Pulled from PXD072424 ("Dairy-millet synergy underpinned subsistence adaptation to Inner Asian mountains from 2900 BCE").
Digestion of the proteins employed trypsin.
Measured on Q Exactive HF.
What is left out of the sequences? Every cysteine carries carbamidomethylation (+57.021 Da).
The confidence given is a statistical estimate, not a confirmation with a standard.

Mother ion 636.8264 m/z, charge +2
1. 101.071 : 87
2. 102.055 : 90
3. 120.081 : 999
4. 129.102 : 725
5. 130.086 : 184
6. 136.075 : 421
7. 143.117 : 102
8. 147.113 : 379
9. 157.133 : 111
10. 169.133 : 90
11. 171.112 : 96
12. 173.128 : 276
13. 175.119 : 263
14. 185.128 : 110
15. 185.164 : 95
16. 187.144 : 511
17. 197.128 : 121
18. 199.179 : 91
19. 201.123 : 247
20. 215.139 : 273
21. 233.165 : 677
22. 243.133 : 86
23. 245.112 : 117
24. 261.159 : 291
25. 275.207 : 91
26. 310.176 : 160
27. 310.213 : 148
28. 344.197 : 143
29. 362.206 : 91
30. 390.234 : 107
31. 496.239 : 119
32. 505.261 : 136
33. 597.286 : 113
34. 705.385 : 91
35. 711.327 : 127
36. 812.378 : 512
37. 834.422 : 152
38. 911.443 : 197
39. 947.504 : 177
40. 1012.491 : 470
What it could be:
1) LFTVTNTGEYK (0.99)
Chemical formula: C58H89N13O19
Precursor error: -1.2 ppm
Share of listed intensity explained: 67%
Bond coverage: 8 of 10
Measured neutral mass: 1271.638 Da
Order taken from the database: L1-F2, G8-E9
Assignments: 102.055 (immonium E), 120.081 (immonium F), 129.102 (y1-H2O), 130.086 (y1-NH3), 136.075 (immonium Y), 147.113 (y1), 173.128 (TV-CO internal), 201.123 (TV internal), 233.165 (a2), 261.159 (b2), 310.176 (y2), 344.197 (b3-H2O), 362.206 (b3), 496.239 (y4), 597.286 (y5), 711.327 (y6), 812.378 (y7), 911.443 (y8), 1012.491 (y9)